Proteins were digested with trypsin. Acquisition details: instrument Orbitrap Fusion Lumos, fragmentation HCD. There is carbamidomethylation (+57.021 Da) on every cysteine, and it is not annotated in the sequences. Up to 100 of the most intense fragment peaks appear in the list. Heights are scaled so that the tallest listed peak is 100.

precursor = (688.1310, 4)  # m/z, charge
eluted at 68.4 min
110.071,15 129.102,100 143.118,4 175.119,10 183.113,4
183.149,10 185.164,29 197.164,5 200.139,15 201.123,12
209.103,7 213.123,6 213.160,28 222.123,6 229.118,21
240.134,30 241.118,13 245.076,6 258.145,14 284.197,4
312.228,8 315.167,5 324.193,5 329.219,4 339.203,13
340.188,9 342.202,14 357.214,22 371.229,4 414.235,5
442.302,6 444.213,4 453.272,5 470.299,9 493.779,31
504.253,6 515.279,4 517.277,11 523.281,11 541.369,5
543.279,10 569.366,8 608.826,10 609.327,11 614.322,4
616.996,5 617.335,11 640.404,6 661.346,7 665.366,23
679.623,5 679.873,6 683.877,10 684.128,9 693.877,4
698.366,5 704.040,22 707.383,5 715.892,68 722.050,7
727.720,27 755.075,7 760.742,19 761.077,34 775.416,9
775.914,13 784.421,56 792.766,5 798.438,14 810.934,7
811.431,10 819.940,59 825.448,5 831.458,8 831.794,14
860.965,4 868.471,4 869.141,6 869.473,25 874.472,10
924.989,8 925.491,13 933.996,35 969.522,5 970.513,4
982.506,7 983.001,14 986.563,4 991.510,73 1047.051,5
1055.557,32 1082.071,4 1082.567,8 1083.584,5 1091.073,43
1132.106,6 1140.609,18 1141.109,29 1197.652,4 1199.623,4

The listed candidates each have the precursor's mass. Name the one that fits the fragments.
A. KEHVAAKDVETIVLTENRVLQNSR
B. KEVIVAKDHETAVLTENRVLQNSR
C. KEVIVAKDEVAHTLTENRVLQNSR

KEVIVAKDEVAHTLTENRVLQNSR (C). In terms of matched b and y ions, the counts are 11 for A, 24 for B and 28 for C.

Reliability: confident
Ions assigned: 110.071 immonium H, 175.119 y1, 185.164 VI-CO internal, 200.139 AK internal, 201.123 EV-CO internal, 209.103 AH internal, 213.160 VI internal, 229.118 EV internal, 240.134 b2-H2O, 241.118 b2-NH3, 245.076 DE internal, 258.145 b2, 284.197 IVA internal, 312.228 VIV internal, 315.167 AKD internal, 324.193 EVI-H2O internal, 329.219 a3, 339.203 b3-H2O, 340.188 b3-NH3, 342.202 EVI internal, 357.214 b3, 414.235 VAKD internal, 442.302 a4, 444.213 AKDE internal, 453.272 b4-NH3, 470.299 b4, 493.779 y8 2+, 504.253 y4, 523.281 y13 3+, 541.369 a5, 569.366 b5, 608.826 y10 2+, 609.327 y10 2+ M+1, 617.335 y5, 640.404 b6, 661.346 y17 3+, 665.366 y11 2+, 683.877 precursor-NH3 4+, 684.128 precursor-NH3 4+ M+1, 704.040 y18 3+, 707.383 y12-NH3 2+, 715.892 y12 2+, 727.720 y19 3+, 760.742 y20 3+, 761.077 y20 3+ M+1, 775.416 y13-H2O 2+, 775.914 y13-NH3 2+, 784.421 y13 2+, 798.438 y21 3+, 810.934 y14-H2O 2+, 811.431 y14-NH3 2+, 819.940 y14 2+, 831.458 y22 3+, 831.794 y22 3+ M+1, 860.965 y15-NH3 2+, 869.473 y15 2+, 874.472 y23 3+, 924.989 y16-H2O 2+, 925.491 y16-H2O 2+ M+1, 933.996 y16 2+, 969.522 y8-NH3, 982.506 y17-H2O 2+, 983.001 y17-NH3 2+, 991.510 y17 2+, 1047.051 y18-NH3 2+, 1055.557 y18 2+, 1082.071 y19-H2O 2+, 1082.567 y19-NH3 2+, 1091.073 y19 2+, 1132.106 y20-NH3 2+, 1140.609 y20 2+, 1141.109 y20 2+ M+1, 1199.623 y10-NH3